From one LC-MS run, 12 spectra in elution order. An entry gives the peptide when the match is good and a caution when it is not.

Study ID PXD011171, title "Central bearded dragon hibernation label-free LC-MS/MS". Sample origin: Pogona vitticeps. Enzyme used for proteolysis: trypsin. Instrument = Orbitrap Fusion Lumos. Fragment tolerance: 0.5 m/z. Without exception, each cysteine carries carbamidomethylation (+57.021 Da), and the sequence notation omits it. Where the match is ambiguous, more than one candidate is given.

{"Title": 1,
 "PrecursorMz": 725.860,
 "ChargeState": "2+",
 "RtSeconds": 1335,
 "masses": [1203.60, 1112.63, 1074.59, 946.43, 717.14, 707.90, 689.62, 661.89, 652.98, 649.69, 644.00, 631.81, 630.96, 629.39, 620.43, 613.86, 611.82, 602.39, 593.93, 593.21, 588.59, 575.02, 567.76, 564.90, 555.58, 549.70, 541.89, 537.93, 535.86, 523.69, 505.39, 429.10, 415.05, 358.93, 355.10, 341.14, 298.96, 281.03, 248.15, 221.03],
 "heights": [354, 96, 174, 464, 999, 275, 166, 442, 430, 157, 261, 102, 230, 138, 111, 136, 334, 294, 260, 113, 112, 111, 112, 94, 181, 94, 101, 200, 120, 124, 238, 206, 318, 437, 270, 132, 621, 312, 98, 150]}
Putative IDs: no peptide assigned

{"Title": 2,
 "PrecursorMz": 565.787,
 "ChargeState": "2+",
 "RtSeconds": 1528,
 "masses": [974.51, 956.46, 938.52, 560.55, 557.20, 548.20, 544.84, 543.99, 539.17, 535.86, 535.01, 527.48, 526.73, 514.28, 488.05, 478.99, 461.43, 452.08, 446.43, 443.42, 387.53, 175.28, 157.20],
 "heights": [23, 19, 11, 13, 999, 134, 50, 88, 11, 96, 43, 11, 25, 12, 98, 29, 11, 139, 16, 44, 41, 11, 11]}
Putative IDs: unassigned

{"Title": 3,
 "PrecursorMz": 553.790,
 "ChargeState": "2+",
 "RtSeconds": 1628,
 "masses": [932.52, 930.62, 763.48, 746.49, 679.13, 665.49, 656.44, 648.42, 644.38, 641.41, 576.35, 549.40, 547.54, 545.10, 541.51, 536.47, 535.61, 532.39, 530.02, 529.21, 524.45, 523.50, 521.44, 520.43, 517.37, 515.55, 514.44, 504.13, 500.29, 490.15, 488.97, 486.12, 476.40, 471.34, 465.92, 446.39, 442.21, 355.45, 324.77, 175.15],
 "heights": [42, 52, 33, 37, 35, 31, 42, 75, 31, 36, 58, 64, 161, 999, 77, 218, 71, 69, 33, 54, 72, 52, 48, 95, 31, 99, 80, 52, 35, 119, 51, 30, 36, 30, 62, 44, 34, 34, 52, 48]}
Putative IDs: unknown

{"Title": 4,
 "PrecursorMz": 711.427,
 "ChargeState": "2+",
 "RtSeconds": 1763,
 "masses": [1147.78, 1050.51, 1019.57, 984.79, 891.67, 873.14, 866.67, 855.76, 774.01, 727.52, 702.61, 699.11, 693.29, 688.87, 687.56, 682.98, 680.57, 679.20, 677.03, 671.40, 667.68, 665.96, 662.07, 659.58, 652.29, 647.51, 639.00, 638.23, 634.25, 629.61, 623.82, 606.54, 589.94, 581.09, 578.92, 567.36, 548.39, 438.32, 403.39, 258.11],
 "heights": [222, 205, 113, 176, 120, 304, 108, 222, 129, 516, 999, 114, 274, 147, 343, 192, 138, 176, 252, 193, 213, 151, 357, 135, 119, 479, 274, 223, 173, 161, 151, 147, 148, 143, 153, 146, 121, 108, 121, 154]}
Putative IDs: no confident match

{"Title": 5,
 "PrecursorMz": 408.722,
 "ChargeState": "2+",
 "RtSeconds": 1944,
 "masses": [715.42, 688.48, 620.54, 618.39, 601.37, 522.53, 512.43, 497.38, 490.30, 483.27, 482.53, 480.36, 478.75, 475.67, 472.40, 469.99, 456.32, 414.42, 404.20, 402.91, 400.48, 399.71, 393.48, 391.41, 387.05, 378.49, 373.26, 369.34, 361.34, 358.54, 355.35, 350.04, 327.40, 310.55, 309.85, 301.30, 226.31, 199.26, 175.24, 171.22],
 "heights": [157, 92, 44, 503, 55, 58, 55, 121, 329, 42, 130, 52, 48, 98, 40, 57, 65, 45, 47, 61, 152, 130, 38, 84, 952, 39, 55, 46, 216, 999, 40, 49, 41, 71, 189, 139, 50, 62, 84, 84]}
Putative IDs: unidentified

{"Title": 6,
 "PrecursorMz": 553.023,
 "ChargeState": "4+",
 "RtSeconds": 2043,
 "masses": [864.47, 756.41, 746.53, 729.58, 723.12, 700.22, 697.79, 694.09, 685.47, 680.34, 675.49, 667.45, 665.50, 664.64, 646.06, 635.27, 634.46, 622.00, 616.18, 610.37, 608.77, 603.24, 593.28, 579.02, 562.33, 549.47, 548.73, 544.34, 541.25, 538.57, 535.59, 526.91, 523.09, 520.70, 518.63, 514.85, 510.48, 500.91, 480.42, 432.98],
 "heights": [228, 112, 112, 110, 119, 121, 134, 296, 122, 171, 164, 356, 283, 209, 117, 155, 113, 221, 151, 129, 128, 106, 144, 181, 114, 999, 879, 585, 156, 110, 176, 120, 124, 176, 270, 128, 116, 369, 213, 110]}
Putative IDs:
#1 ESMERPQKGSSKPSSLSMSR: 80%
#2 none of these: 20%
Labelled peaks: 480.42 y(4), 548.73 p-H2O++++, 593.28 y(5), 680.34 y(6), 864.47 y(8)

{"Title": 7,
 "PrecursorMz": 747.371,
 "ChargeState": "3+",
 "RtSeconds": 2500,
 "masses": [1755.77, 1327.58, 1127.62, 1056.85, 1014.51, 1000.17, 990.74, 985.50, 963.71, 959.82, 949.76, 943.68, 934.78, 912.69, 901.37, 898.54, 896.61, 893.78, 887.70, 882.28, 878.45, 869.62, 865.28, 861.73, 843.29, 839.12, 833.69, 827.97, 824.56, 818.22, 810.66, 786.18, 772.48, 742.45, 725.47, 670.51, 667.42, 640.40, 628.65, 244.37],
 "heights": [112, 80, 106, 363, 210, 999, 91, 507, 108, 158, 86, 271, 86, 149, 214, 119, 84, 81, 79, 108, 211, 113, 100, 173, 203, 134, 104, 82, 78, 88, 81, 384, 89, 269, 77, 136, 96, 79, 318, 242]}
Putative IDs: no reliable match

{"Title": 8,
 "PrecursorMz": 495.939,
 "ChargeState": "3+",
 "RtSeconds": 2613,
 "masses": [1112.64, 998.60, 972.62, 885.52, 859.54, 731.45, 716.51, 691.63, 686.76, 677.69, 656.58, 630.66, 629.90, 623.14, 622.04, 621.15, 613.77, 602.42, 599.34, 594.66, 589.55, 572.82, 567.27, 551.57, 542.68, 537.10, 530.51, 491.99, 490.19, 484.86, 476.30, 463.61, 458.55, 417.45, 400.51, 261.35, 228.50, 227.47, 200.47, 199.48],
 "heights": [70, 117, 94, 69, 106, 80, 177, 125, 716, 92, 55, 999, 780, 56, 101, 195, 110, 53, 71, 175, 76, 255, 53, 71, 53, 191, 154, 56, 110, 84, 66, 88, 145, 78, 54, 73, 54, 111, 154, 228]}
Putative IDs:
#1 NLDAGGNKSVLLER: 98%
Labelled peaks: 417.45 y(3), 490.19 p-H2O+++, 530.51 y(4), 537.10 y(10)++, 572.82 y(11)++, 621.15 y(12)-H2O++, 629.90 y(12)++, 656.58 b(13)++, 677.69 y(13)-H2O++, 686.76 y(13)++, 716.51 y(6)

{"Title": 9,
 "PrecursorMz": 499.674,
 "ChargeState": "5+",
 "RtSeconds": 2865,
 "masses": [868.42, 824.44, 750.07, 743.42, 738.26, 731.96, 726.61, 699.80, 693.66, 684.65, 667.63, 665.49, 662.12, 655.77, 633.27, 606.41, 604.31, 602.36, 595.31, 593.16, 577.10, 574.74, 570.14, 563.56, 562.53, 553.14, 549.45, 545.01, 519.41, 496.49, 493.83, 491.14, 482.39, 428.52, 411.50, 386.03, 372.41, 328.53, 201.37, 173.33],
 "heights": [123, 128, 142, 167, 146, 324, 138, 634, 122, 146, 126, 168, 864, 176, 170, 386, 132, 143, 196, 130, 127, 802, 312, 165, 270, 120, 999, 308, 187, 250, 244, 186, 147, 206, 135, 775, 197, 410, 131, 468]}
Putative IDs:
#1 SLTPLSLKRPPPYDSVHSGSLSR: 90%
Labelled peaks: 173.33 a(2), 201.37 b(2), 372.41 y(7)++, 496.49 p-H2O^5, 519.41 y(5), 595.31 y(16)+++ or y(11)-H2O++, 604.31 y(11)++, 606.41 y(6), 662.12 y(18)+++, 699.80 y(19)+++, 731.96 y(20)+++, 743.42 y(7), 750.07 y(14)++, 824.44 y(8)-H2O

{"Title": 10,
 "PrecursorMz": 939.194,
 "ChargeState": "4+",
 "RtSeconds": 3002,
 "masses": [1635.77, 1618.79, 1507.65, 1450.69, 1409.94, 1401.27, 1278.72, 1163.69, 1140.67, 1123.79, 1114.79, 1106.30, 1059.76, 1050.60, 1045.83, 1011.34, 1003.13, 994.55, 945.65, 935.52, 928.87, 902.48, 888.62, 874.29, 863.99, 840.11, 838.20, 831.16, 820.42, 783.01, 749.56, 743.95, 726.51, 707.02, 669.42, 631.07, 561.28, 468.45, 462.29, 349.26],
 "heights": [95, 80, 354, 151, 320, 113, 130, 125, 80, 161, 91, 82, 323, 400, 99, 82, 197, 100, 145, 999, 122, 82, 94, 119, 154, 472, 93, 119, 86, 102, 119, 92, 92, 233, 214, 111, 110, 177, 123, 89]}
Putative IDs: unknown

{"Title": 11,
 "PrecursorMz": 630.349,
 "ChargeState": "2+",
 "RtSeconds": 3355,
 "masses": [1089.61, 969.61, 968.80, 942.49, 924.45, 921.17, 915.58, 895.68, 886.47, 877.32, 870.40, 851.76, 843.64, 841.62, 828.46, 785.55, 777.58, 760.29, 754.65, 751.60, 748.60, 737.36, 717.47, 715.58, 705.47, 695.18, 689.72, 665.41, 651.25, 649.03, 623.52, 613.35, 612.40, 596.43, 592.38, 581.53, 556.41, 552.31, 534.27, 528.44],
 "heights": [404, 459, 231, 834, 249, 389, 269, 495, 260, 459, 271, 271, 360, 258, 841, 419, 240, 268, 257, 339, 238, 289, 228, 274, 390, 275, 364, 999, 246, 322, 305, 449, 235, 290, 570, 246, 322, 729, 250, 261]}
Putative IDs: unknown

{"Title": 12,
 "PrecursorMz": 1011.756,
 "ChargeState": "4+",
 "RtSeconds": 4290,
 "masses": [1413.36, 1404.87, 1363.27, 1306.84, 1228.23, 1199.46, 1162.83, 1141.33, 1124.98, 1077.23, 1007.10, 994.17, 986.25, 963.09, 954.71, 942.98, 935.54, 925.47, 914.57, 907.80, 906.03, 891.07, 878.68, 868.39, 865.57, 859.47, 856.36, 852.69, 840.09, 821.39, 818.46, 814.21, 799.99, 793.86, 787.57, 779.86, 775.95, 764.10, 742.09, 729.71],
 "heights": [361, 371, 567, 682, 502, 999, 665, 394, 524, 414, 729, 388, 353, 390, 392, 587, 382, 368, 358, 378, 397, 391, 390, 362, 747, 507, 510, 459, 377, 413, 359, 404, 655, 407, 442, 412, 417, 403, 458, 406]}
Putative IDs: no peptide assigned